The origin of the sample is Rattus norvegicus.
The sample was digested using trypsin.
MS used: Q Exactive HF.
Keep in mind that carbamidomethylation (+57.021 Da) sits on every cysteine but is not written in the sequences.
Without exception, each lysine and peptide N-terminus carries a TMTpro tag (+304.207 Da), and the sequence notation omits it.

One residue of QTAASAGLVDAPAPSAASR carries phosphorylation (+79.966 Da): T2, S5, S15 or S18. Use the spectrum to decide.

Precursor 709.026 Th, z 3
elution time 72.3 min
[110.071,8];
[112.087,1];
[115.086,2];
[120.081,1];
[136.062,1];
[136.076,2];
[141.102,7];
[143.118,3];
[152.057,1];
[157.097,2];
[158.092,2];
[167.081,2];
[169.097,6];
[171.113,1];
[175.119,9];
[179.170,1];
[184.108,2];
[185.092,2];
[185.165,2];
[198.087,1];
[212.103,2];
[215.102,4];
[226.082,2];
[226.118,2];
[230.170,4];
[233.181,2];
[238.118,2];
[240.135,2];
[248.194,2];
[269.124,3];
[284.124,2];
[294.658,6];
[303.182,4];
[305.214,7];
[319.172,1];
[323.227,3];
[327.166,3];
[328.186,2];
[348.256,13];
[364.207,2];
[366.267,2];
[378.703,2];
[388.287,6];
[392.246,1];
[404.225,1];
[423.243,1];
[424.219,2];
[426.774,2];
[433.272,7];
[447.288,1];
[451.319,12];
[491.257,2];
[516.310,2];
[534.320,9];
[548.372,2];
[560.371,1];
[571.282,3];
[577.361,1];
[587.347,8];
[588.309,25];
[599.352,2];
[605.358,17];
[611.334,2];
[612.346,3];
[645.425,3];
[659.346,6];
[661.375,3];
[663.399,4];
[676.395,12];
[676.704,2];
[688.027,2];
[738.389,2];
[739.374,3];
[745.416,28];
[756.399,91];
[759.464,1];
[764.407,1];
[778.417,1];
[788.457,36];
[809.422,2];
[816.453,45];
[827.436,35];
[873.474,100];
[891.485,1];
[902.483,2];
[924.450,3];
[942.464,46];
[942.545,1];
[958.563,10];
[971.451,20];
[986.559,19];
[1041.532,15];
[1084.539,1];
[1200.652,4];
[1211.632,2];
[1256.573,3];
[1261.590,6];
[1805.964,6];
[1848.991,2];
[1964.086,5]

Agreement with b(2) at 534.320, b(3) at 605.358 and b(4) at 676.395 is found for S5 but not for T2. Agreement with y(8) at 756.399, y(9) at 827.436 and y(10) at 942.464 is found for S5 but not for S15. y(8) at 756.399, y(9) at 827.436 and y(10) at 942.464 can be matched with the modification on S5, but not with it on S18. It sits on S5: QTAAS(ph)AGLVDAPAPSAASR.

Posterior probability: 0.99
Peak labels:
* 112.087 = Imm-R-NH3
* 141.102 = AP-CO internal
* 143.118 = GL-CO internal
* 157.097 = PS-CO internal
* 158.092 = y(1)-NH3
* 167.081 = PS-H2O internal
* 169.097 = AP internal
* 171.113 = GL internal
* 175.119 = y(1)
* 185.092 = PS internal
* 215.102 = VD internal
* 240.135 = APA internal
* 284.124 = DAP internal
* 294.658 = y(6)++
* 305.214 = cleaved tag
* 327.166 = APSA internal
* 328.186 = LVD internal
* 378.703 = y(8)++
* 404.225 = y(4)
* 424.219 = PAPSA internal
* 433.272 = b(1)
* 491.257 = y(5)
* 516.310 = b(2)-H2O
* 534.320 = b(2)
* 571.282 = y(6)-NH3
* 577.361 = a(3)
* 587.347 = b(3)-H2O
* 588.309 = y(6)
* 605.358 = b(3)
* 659.346 = y(7)
* 676.395 = b(4)
* 738.389 = y(8)-H2O
* 739.374 = y(8)-NH3
* 745.416 = b(5)-H3PO4
* 756.399 = y(8)
* 809.422 = y(9)-H2O
* 816.453 = b(6)-H3PO4
* 827.436 = y(9)
* 873.474 = b(7)-H3PO4
* 924.450 = y(10)-H2O
* 942.464 = y(10)
* 971.451 = b(7)
* 986.559 = b(8)-H3PO4
* 1041.532 = y(11)
* 1084.539 = b(8)
* 1200.652 = b(10)-H3PO4
* 1211.632 = y(13)